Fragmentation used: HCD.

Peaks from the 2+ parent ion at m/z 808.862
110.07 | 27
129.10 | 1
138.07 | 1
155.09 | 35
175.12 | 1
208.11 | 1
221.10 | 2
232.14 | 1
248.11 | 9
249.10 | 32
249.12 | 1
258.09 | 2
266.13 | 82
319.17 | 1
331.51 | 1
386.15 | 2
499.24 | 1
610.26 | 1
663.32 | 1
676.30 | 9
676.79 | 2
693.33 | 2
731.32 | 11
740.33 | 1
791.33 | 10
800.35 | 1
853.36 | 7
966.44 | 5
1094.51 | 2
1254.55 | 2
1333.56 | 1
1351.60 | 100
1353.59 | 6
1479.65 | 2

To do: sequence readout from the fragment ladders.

Precursor record: m/z 808.862 | charge 2+ | neutral mass 1615.709 Da.

y ladder, starting at 19.018 for water plus a proton, read from the C-terminus:
y1 175.12: +156.10 = R
y2 232.14: +57.02 = G
y3 319.17: +87.03 = S
y? 693.33: +374.16 = a gap, left open
y? 853.36: +160.03 = C(+57.02)
y? 966.44: +113.08 = L/I
y? 1094.51: +128.07 = Q
y? 1254.55: +160.04 = C(+57.02)
y? 1351.60: +97.05 = P
y? 1479.65: +128.05 = Q
Subtracting the last y ion from MH+: 137.07 = H

Sequence with mass gaps: HQPC(+57.02)QLC(+57.02)(374.16 Da)SGR. Read L as L or I.

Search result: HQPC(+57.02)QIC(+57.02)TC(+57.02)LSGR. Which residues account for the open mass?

Gap 374.16 -> TC(+57.02)L (374.162)
Whole peptide: calculated 1615.702 Da, measured 1615.709.

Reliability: 99%
Labelled peaks:
- y1, 175.12
- y2, 232.14
- y3, 319.17
- y6, 693.33
- y7, 853.36
- y8, 966.44
- y9, 1094.51
- y10, 1254.55
- y11, 1351.60
- y11^2, 676.30
- y12, 1479.65
- y12^2, 740.33
- b2, 266.13
- y11-H2O, 1333.56
- y12-H2O^2, 731.32
- b2-H2O, 248.11
- b2-NH3, 249.10
- parent-NH3^2, 800.35
- int. PC(+57.02), 258.09
- int. QPC(+57.02), 386.15
- imm(H), 110.07